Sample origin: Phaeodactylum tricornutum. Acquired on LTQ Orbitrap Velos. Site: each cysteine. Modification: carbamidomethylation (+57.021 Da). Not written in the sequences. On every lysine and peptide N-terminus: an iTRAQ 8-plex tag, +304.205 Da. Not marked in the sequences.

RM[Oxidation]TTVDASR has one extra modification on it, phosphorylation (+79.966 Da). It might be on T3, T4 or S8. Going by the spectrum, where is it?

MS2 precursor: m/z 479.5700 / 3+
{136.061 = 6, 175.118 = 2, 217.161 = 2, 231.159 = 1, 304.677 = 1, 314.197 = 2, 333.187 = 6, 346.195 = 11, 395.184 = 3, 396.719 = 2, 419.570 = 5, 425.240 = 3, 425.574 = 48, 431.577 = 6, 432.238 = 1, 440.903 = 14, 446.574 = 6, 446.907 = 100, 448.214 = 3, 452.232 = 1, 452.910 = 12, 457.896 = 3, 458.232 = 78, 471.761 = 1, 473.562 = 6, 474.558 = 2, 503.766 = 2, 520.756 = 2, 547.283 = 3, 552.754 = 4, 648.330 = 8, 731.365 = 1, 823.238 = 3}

Take b3++ at 395.184 and y6 at 648.330: this evidence fits T3 and not T4. y3 at 333.187, b6++ at 552.754 and y6 at 648.330 will fit T3 but will not fit S8. The modification lies on T3, hence RM[Oxidation]T[Phospho]TVDASR.

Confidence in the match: 0.90
Marked peaks:
p-H3PO4+++ 446.91
p-CH4SO+++ 458.23
b3-H3PO4++ 346.20
y6 648.33
y3 333.19
p-H2O+++ 473.56
b6++ 552.75
y5 547.28
y4 448.21
b3++ 395.18
b6-H3PO4++ 503.77
y1 175.12
b4-H3PO4++ 396.72
y7-H3PO4 731.37
b1++ 231.16
b2++ 304.68